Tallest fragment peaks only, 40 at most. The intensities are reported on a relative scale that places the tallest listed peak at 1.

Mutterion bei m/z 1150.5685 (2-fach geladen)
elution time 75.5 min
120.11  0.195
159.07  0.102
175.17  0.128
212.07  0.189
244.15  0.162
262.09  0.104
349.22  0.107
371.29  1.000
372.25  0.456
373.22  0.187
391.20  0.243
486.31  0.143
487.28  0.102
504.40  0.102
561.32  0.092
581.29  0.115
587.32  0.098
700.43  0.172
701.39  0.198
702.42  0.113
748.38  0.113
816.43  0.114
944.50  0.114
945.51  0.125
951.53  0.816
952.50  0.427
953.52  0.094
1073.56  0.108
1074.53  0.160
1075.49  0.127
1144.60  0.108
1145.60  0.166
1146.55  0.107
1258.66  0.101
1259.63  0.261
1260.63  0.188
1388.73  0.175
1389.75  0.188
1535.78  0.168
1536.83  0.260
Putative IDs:
#1 ENFILFEQNTIPC[Carbamidomethyl]LTFEGK (fairly high)
Formula: C105H158N24O32S
Precursor error: +1.3 ppm
Backbone bonds with an ion: 6 of 18
Residues the ladder does not order: E1-N2, L5-F6, E7-I11, P12-L14, T15-K19
Peak labels:
- 951.53: y8
- 952.50: y8 M+1
- 1536.83: y13
- 391.20: b3
- 120.11: immonium F
- 1389.75: y12-H2O
- 244.15: b2
- 486.31: b4-H2O
- 581.29: y5
- 504.40: b4

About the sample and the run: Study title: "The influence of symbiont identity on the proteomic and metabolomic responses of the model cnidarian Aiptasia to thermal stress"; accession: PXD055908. The biological source of the sample is Exaiptasia diaphana. Recorded for this sample: material: host tissue fraction (symbionts removed). The peptides result from digestion with trypsin. Which instrument and fragmentation? Orbitrap Fusion Lumos and HCD. Low-resolution MS/MS; allow 0.5 m/z on fragment masses.